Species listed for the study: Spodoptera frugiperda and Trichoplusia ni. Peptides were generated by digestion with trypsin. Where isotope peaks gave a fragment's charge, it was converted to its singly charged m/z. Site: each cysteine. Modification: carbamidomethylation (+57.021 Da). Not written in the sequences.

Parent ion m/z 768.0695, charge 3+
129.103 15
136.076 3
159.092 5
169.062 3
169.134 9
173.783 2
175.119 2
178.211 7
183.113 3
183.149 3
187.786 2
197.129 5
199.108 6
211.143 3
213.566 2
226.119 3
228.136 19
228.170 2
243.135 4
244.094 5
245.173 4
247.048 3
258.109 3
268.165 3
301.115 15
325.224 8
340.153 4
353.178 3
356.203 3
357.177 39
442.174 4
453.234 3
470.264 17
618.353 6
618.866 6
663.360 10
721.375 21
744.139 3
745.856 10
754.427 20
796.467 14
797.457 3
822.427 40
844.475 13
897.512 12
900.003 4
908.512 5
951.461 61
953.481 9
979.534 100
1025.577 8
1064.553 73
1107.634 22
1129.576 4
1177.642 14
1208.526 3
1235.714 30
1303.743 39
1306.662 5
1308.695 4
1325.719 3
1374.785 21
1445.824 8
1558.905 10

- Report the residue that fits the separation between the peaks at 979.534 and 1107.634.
  Delta = 128.100; match: lysine (K) (residue mass 128.095).

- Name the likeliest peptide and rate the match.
  ANDWQELAAPVKPQPAAAATPR, probability 0.99

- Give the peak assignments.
  159.092 imm. W | 169.062 b2-NH3 | 169.134 int(PV-CO) | 175.119 y1 | 197.129 int(PV) | 199.108 int(TP) | 226.119 int(PQ) | 228.170 int(VK) | 243.135 int(EL) | 258.109 int(QE) | 268.165 int(APV) | 301.115 b3 | 325.224 int(PVK) | 754.427 y8 | 844.475 y17²⁺ | 900.003 y18-NH3²⁺ | 908.512 y18²⁺ | 979.534 y10 | 1064.553 b21²⁺ | 1107.634 y11 | 1303.743 y13 | 1306.662 b12-NH3 | 1374.785 y14 | 1445.824 y15 | 1558.905 y16

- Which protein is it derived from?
  Uncharacterized protein LOC113504329 (LOC113504329, A0A7E5WNR9, Trichoplusia ni), residues 1053 to 1074.

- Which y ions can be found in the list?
  y1, y8, y10, y11, y13, y14, y15, y16, y17 and y18.